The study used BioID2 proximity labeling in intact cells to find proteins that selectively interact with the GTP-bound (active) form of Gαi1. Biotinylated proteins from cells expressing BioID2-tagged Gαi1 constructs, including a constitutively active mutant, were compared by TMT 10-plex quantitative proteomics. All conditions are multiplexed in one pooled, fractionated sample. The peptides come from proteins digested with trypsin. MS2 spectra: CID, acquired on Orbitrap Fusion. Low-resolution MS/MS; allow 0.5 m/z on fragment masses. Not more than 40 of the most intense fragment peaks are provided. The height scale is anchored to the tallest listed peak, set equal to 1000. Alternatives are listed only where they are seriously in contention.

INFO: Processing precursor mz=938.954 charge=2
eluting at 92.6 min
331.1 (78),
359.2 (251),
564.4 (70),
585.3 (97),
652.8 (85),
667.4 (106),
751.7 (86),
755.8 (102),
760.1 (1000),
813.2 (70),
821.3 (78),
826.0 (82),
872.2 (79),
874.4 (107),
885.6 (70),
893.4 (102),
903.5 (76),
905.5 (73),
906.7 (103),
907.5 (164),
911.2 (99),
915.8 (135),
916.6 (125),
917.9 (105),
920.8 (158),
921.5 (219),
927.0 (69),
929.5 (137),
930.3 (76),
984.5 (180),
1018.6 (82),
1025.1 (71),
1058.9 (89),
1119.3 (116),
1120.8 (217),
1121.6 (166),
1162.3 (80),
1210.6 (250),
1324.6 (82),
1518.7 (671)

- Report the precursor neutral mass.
  1875.893 Da, which is the difference m/z − 1.00728 multiplied by 2.

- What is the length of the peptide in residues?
  Length: 13 residues.

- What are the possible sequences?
  (+229.16)-EPPNPEYQEFQNR - confident

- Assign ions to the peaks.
  760.1 [y12++], 1518.7 [y12], 359.2 [b1], 1210.6 [y9], 984.5 [y7], 667.4 [b4], 893.4 [b6], 1324.6 [y10], 331.1 [a1], 821.3 [y6], 564.4 [y4]

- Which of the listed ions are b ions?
  b1, b4 and b6.

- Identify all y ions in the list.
  y4, y6, y7, y9, y10 and y12.